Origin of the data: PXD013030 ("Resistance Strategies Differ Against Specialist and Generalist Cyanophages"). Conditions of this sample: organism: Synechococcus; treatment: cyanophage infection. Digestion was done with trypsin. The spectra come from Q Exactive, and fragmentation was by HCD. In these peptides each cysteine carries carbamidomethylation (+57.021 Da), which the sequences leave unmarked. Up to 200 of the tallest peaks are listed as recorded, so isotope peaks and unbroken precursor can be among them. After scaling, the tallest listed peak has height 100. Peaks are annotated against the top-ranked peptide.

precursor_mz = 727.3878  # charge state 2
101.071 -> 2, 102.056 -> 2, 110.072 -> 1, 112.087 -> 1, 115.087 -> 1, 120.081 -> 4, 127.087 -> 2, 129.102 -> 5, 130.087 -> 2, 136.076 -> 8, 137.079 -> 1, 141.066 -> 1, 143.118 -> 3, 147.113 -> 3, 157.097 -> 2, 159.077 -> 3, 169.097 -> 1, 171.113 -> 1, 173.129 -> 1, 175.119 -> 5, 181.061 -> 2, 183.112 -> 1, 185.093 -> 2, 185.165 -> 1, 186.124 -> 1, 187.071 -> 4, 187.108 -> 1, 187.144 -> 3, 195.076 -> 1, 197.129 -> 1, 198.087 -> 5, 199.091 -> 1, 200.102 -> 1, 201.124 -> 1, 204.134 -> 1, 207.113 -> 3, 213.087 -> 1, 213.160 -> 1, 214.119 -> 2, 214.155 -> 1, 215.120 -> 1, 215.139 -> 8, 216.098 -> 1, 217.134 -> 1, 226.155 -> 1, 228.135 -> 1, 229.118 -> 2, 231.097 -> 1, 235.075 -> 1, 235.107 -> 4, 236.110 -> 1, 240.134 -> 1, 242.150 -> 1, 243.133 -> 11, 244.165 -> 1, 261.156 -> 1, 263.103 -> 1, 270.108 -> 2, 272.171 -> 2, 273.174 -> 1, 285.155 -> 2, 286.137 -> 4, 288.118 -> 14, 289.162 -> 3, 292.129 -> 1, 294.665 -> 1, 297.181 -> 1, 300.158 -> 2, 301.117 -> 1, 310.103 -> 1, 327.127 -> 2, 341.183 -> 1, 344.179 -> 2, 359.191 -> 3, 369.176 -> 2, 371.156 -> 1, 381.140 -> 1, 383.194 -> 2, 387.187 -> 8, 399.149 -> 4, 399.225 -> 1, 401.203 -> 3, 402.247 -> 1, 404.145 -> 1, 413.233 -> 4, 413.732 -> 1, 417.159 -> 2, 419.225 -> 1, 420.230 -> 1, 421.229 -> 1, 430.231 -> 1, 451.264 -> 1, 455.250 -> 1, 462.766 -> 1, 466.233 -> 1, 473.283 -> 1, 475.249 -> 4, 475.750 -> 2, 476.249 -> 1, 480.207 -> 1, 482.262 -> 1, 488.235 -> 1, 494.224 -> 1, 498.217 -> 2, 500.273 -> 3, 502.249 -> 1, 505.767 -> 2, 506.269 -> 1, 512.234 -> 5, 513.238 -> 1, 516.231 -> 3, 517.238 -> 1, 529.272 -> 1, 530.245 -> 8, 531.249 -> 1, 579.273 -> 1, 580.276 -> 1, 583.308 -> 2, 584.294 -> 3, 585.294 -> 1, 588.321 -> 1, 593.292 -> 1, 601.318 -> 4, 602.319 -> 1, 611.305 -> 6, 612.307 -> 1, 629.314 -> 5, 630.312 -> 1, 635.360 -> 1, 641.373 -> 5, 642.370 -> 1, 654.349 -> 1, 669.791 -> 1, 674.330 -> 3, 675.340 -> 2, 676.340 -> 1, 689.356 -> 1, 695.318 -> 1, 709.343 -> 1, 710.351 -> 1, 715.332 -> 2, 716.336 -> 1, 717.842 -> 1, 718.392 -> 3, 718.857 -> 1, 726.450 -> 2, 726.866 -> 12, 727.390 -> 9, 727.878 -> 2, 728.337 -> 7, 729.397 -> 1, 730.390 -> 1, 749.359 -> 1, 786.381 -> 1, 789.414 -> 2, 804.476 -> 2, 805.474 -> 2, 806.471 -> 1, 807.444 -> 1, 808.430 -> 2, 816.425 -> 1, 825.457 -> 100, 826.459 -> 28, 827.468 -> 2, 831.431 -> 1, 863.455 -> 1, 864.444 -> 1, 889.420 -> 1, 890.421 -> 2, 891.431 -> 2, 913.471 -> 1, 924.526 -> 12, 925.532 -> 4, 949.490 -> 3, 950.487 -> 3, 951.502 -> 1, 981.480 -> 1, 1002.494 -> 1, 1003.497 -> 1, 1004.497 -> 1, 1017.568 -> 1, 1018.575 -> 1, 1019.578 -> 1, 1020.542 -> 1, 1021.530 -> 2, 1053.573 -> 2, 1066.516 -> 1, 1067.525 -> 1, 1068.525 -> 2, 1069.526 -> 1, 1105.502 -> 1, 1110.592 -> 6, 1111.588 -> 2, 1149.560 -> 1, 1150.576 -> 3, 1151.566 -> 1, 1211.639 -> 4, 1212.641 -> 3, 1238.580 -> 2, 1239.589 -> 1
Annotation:
102.056,Imm-E
112.087,Imm-R-NH3
141.066,internal TG-H2O
157.097,internal PS-CO
159.077,internal TG
169.097,internal PA
175.119,y1
185.093,internal PS
187.071,internal GE
197.129,internal VP
201.124,internal EV-CO
213.087,internal ET-H2O
215.139,a2
228.135,internal IN
229.118,internal EV
231.097,internal ET
240.134,internal PAA
243.133,b2
270.108,internal ETG-H2O
286.137,internal GEV
288.118,internal ETG
289.162,y2
344.179,b3
383.194,b4-H2O
387.187,internal TGEV
401.203,b4
402.247,y3
413.233,y8^2
413.732,y8^2 M+1
417.159,internal ETGE
462.766,y9^2
473.283,y4
502.249,a5
512.234,b5-H2O
513.238,b5-H2O M+1
530.245,b5
531.249,b5 M+1
601.318,a6
602.319,a6 M+1
611.305,b6-H2O
612.307,b6-H2O M+1
629.314,b6
630.312,b6 M+1
641.373,y6
727.390,parent^2
807.444,y8-H2O
808.430,y8-NH3
825.457,y8
826.459,y8 M+1
827.468,y8 M+2
924.526,y9
925.532,y9 M+1
981.480,b10
1053.573,y10
1110.592,y11
1111.588,y11 M+1
1211.639,y12
1212.641,y12 M+1
Call: LETGEVPSPAAINR
How sure: very strong
Alternative assignments: none in contention
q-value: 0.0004; Order not shown by the fragments: L1-E2, P7-S8, P9-A10